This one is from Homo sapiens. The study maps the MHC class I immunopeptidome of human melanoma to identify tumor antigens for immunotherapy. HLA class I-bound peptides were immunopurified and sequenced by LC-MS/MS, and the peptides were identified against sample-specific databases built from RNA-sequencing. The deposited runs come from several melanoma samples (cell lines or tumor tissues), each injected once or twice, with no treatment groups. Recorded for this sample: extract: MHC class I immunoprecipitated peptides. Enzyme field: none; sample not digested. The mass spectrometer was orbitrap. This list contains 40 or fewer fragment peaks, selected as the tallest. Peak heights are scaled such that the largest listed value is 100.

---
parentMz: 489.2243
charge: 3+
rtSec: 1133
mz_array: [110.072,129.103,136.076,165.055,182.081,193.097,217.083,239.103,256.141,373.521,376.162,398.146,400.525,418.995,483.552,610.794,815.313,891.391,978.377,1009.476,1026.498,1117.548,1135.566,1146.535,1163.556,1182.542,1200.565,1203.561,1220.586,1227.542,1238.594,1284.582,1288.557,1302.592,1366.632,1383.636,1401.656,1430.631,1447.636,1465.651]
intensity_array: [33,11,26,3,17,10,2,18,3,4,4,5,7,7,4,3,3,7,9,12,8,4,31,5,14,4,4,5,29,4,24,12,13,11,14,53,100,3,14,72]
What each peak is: 182.081 y1 +Y | 239.103 y2 +G | 376.162 y3 +H | 891.391 y9 | 1284.582 b12 | 1026.498 b10-64 | 1163.556 b11-64 | 1220.586 b12-64 | 483.552 precursor-17^3 | 1465.651 precursor | 110.072 immonium H | 136.076 immonium Y
Shortlist:
1. RM[+15.9949]RDGRGMGGHGY, probability 0.80
2. RMRDGRGM[+15.9949]GGHGY, probability 0.10
Too few site-determining ions to place the modification firmly.
Protein: Heterogeneous nuclear ribonucleoprotein H3 (HNRNPH3, P31942)
Position in protein: 169-181
Protein's organism: Homo sapiens